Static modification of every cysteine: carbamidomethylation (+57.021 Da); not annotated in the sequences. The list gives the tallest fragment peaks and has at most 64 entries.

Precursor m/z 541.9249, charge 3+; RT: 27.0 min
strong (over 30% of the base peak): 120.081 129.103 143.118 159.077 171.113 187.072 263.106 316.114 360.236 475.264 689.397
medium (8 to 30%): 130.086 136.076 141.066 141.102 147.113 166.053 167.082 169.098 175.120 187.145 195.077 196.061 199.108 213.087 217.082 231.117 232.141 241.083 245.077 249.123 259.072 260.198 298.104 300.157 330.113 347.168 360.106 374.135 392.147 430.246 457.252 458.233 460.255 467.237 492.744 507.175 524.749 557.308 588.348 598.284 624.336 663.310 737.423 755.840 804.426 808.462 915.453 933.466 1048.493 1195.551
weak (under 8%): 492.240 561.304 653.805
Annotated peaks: y4 475.264, int. FD 263.106, imm F 120.081, y3 360.236, int. GE 187.072, b2 171.113, y1-H2O 129.103, int. GEE 316.114, int. GE-CO 159.077, a2 143.118, y6 689.397, y5 588.348, y1 147.113, y9 1048.493, int. DE 245.077, y8 933.466, y7 804.426, y4-NH3 458.233, y10 2+ 598.284, y1-NH3 130.086, y9 2+ 524.749, y13 2+ 755.840, b3 300.157, int. EFD-H2O 374.135, y8 2+ 467.237, y10 1195.551, y4-H2O 457.252, int. EFD 392.147, y8-H2O 915.453, int. FDED 507.175, int. DT 217.082, int. DED 360.106, int. GEE-H2O 298.104, y11-H2O 2+ 653.805
Leading candidate: LGEEFDEDTLDGRK
Assignment confidence: high
Lower-ranked matches: none
Mods: none
Elemental formula: C68H106N18O28
Calculated monoisotopic mass: 1622.7424 Da
Intensity explained: 68%

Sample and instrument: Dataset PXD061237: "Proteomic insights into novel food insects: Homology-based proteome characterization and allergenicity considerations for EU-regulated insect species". The sample: material: dried whole insect powder. Peptides were produced with trypsin as the protease. The spectra were recorded on Q Exactive HF.